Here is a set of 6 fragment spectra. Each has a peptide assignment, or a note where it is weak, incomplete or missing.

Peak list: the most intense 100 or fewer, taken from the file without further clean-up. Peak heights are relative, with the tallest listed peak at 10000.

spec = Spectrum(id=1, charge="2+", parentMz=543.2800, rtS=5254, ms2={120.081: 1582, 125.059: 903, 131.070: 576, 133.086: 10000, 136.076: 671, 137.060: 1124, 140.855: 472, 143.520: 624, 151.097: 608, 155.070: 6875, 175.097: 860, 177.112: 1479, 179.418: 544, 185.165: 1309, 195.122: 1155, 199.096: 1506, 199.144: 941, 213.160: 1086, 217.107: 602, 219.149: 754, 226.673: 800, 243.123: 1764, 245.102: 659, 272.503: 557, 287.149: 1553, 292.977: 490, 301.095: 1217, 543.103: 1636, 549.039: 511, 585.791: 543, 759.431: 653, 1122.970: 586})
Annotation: none
Top candidate: unassigned

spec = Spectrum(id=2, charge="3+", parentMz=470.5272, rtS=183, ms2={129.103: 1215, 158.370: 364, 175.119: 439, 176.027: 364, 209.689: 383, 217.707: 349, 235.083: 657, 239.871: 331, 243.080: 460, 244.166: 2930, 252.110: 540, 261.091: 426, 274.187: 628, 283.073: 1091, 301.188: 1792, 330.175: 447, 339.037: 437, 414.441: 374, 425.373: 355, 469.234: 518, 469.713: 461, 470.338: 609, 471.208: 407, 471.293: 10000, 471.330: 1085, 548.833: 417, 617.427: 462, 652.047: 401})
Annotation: y1 +R at 175.12; y2 +V at 274.19; b2 +NH at 252.11; b2-NH3 at 235.08
Top candidate: NHEGDEDDSHVR [favoured]

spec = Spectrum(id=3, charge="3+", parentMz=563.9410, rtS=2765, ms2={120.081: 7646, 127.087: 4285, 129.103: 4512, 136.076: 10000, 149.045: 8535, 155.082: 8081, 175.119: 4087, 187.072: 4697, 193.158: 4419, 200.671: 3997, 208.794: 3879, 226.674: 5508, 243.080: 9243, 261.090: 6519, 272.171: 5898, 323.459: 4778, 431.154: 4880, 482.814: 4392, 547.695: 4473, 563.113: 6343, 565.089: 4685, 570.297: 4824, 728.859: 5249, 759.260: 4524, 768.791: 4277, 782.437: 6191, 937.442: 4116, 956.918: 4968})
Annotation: none
Top candidate: no peptide assigned

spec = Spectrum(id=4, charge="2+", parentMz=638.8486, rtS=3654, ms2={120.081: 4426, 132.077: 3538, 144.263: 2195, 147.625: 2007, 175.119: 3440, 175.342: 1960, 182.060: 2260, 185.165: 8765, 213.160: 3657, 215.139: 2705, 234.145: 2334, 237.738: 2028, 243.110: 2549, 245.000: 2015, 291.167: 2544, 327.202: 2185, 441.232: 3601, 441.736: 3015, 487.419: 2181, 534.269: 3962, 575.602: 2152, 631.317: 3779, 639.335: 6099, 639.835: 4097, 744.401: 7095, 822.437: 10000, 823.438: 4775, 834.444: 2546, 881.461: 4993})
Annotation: y2 +SK at 234.15; y3 +G at 291.17; y8 at 822.44; b2 +IV at 213.16; b3 +N at 327.20; a2 at 185.17; F immonium at 120.08; y8 13C at 823.44
Top candidate: IVNQPSSLFGSK [probable]
Mass error: +0.3 ppm
Matched intensity: 36%
Residues the ladder does not order: I1-V2, P5-F9, S11-K12

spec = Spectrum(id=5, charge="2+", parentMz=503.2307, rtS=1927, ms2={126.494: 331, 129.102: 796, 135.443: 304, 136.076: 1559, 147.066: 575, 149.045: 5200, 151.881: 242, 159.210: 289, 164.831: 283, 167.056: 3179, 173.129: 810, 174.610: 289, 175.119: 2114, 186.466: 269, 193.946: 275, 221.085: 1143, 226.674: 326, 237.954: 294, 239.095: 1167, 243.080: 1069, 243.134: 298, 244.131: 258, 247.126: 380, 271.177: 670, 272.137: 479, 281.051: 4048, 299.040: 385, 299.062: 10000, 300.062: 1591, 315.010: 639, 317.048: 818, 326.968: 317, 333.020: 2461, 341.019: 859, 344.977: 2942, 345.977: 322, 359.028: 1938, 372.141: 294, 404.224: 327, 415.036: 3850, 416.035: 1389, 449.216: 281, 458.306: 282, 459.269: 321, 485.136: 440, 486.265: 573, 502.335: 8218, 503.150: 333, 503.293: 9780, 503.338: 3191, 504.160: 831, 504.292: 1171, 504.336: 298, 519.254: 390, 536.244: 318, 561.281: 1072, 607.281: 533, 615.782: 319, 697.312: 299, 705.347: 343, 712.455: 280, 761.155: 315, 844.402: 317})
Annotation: none
Top candidate: none found

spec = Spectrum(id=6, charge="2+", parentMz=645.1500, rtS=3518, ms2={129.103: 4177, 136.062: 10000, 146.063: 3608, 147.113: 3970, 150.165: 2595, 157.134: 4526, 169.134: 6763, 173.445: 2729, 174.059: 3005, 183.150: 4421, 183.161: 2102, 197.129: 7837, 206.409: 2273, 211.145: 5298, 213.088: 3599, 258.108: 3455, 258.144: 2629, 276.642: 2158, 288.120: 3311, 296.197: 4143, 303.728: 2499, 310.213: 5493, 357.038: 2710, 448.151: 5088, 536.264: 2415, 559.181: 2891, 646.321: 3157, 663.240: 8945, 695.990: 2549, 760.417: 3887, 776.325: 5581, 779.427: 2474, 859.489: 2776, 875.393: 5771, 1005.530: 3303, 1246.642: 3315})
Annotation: none
Top candidate: unknown

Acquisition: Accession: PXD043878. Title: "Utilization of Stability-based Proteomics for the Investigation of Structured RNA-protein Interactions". Species sampled: Homo sapiens. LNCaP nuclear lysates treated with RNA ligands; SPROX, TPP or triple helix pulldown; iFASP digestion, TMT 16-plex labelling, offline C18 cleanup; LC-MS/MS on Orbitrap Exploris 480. Digestion protease: trypsin. Fragmentation by HCD; spectra measured on Orbitrap Exploris 480.